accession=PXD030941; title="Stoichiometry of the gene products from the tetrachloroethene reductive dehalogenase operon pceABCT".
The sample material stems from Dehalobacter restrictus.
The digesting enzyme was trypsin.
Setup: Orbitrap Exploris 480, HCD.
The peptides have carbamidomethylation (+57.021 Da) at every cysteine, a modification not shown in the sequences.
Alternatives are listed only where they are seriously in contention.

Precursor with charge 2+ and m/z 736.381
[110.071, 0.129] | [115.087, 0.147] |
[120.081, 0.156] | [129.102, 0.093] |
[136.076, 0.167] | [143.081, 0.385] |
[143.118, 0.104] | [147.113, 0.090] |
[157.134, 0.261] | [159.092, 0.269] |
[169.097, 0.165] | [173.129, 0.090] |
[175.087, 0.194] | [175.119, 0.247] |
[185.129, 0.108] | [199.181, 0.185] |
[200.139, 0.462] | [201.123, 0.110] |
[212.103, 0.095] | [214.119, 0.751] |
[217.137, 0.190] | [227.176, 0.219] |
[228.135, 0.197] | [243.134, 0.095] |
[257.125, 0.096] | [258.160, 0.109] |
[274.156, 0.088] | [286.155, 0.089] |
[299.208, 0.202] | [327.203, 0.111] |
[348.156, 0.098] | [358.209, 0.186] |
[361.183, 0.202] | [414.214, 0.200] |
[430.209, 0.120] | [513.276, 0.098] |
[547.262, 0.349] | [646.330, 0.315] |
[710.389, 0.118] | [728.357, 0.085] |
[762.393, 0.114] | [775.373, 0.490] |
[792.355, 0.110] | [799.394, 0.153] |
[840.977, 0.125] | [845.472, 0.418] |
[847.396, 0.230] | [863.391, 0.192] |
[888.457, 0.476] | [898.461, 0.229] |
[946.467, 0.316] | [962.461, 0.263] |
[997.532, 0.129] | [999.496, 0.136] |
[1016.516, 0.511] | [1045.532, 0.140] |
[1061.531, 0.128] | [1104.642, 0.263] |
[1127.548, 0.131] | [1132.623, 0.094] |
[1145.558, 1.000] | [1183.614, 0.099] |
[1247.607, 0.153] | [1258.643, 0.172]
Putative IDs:
1. AAAIEQLEVWGER | 99%
Modified residues: none
Molecular formula: C65H102N18O21
Calculated monoisotopic mass: 1470.7467 Da
Protein: Signal recognition particle receptor FtsY (ftsY, A0A857DH81)
Residues: 143-155
Taxon: Dehalobacter restrictus
Identified fragments: 1145.558 y9, 214.119 b3, 1016.516 y8, 775.373 y6, 888.457 y7, 143.081 b2, 547.262 y4, 646.330 y5, 159.092 immonium W, 157.134 internal-AI-CO, 175.119 y1, 299.208 a4, 361.183 y3, 1258.643 y10, 115.087 a2, 999.496 y8-NH3, 1127.548 y9-H2O, 327.203 b4, 258.160 internal-VW-CO, 185.129 internal-AI, 243.134 internal-IE, 286.155 internal-VW